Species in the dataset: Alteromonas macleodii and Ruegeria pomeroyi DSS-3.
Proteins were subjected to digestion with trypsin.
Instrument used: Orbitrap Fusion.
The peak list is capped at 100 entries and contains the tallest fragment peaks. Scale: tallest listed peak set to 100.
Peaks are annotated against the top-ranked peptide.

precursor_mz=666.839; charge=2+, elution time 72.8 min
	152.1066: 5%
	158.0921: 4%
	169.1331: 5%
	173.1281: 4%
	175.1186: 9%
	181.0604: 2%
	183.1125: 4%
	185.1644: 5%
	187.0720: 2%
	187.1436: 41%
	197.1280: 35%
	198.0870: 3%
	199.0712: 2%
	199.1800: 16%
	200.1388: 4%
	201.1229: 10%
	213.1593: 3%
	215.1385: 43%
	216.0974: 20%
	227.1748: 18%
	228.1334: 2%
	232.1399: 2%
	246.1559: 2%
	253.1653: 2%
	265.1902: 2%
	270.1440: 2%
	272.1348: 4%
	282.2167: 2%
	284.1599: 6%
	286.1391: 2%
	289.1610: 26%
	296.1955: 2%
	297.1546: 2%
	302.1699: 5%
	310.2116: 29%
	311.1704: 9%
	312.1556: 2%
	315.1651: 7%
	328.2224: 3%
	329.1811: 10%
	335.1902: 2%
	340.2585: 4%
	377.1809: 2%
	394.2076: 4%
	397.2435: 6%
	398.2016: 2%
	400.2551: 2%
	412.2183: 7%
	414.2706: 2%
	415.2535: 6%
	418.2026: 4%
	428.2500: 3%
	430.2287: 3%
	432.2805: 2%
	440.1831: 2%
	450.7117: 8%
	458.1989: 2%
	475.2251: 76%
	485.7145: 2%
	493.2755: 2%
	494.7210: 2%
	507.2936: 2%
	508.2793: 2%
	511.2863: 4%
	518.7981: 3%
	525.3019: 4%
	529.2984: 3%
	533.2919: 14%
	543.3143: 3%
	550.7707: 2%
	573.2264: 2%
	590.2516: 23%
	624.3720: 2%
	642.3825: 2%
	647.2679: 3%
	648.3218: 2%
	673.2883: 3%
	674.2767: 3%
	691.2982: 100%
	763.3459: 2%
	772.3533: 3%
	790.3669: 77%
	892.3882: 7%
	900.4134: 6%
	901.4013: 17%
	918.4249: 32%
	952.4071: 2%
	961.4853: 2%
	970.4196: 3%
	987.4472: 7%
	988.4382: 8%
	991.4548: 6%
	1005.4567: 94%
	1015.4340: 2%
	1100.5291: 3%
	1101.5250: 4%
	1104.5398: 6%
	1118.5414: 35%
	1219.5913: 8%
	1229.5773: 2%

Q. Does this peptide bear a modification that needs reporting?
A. No.

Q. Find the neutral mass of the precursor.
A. The neutral mass is 1331.663 Da, from (m/z − 1.00728) × 2.

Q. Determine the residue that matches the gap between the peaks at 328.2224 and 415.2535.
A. Spacing 87.0311 -> serine (S), residue mass 87.0320.

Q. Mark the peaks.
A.
| m/z | ion |
|---|---|
| 158.0921 | y1-NH3 |
| 173.1281 | internal LS-CO |
| 175.1186 | y1 |
| 183.1125 | internal LS-H2O |
| 187.0720 | internal GE |
| 187.1436 | a2 |
| 197.1280 | b2-H2O |
| 198.0870 | internal SQ-H2O |
| 200.1388 | internal QV-CO |
| 201.1229 | internal LS |
| 215.1385 | b2 |
| 216.0974 | internal SQ |
| 228.1334 | internal QV |
| 232.1399 | y2 |
| 272.1348 | y3-NH3 |
| 284.1599 | internal TLS-H2O |
| 289.1610 | y3 |
| 297.1546 | internal SQV-H2O |
| 302.1699 | internal TLS |
| 310.2116 | b3-H2O |
| 311.1704 | internal LSQ-H2O |
| 315.1651 | internal SQV |
| 328.2224 | b3 |
| 329.1811 | internal LSQ |
| 397.2435 | b4-H2O |
| 415.2535 | b4 |
| 418.2026 | y4 |
| 428.2500 | internal LSQV |
| 430.2287 | internal TLSQ |
| 450.7117 | y9-H2O^2+ |
| 458.1989 | y5-NH3 |
| 475.2251 | y5 |
| 494.7210 | y10-NH3^2+ |
| 525.3019 | b5-H2O |
| 543.3143 | b5 |
| 550.7707 | y11-H2O^2+ |
| 573.2264 | y6-NH3 |
| 590.2516 | y6 |
| 624.3720 | b6-H2O |
| 642.3825 | b6 |
| 673.2883 | y7-H2O |
| 674.2767 | y7-NH3 |
| 691.2982 | y7 |
| 772.3533 | y8-H2O |
| 790.3669 | y8 |
| 900.4134 | y9-H2O |
| 901.4013 | y9-NH3 |
| 918.4249 | y9 |
| 987.4472 | y10-H2O |
| 988.4382 | y10-NH3 |
| 1005.4567 | y10 |
| 1100.5291 | y11-H2O |
| 1101.5250 | y11-H2O M+1 |
| 1118.5414 | y11 |
| 1219.5913 | y12 |

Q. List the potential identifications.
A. LTLSQVTDGEGGR [confident, 99%]
Probable co-eluting peptide: ILLVEDDPTTSK (2+), giving b2 227.1748, y3 335.1902, b3 340.2585, y5 533.2919, y6 648.3218, y7 763.3459, y8 892.3882, y9 991.4548, y10 1104.5398